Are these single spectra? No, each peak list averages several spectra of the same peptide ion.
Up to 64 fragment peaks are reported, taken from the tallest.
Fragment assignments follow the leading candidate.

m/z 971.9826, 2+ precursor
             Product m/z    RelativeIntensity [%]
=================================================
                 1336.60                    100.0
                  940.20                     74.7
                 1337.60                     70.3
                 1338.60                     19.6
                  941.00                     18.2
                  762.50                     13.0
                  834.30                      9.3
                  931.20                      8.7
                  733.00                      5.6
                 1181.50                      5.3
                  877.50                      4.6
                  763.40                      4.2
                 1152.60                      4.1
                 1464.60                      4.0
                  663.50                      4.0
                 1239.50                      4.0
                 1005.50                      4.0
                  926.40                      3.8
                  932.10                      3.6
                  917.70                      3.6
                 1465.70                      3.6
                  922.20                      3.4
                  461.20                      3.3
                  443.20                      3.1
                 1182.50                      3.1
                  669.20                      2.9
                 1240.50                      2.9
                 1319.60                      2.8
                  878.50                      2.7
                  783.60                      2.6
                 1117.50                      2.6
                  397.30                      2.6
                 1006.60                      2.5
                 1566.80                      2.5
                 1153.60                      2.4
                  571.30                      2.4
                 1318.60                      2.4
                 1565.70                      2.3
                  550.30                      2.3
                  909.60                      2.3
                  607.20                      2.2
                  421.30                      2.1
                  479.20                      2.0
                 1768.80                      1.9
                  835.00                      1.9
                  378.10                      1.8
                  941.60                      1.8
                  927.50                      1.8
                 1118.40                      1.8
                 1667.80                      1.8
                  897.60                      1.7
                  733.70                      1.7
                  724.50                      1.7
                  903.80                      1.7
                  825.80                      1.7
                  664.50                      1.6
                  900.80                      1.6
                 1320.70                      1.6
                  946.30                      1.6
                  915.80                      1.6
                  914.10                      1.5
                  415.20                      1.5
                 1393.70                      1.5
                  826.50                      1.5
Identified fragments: y3 +FVR at 421.30, y4 +E at 550.30, y5 +L at 663.50, y6 +V at 762.50, y7 +D at 877.50, y8 +Q at 1005.50, y9 +F at 1152.60, y10 +S at 1239.50, y11 +P at 1336.60, y12 +K at 1464.60, y12(2+) at 733.00, y13 +T at 1565.70, y13(2+) at 783.60, y14(2+) +T at 834.30, b4 at 479.20, b5 +K at 607.20, b10 at 1181.50, b12 +VL at 1393.70, b15 +EFV at 1768.80, y11-H2O at 1318.60, y11-NH3 at 1319.60, b4-H2O at 461.20, y5 iso1 at 664.50, y7 iso1 at 878.50, y8 iso1 at 1006.60, b10 iso1 at 1182.50, y10 iso1 at 1240.50, y11-NH3 iso1 at 1320.70, y11 iso1 at 1337.60, y12 iso1 at 1465.70, y13 iso1 at 1566.80
Proposed peptides:
  M[Oxidation]ETTKPSFQDVLEFVR, 99%
Molecular formula: C86H135N21O28S
Monoisotopic mass: 1941.9506 Da
Intensity explained: 59%
Organism: Escherichia coli
Stretches of unproven order: M1-E2, F14-V15

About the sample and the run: Species: Escherichia coli. Spectra were acquired by CID fragmentation. MS2 resolution: low (0.5 m/z tolerance).